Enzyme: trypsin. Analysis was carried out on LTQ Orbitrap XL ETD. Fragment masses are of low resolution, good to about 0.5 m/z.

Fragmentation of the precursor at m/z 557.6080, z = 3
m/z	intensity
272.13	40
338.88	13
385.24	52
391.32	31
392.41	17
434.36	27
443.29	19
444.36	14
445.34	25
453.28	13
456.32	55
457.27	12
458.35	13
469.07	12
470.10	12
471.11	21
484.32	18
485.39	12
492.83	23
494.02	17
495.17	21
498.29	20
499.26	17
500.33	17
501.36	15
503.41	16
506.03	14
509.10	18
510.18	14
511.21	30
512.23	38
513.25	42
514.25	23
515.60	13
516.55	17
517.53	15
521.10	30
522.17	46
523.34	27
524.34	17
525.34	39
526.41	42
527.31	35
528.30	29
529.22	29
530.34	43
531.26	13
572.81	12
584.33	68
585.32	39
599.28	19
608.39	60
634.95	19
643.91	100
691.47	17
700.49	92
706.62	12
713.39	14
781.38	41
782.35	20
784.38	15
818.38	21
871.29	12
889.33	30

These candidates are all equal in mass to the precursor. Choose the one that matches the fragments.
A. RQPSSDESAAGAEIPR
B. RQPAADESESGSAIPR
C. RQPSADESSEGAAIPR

(C)

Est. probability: 99%
Peak assignments: y2 = 272.13; y3 = 385.24; y4 = 456.32; y4 isotope = 457.27; y5 = 527.31; b11++ = 572.81; y6 = 584.33; b12++ = 608.39; b13++ = 643.91; b14++ = 700.49; y7 = 713.39; b7 = 784.38; b8 = 871.29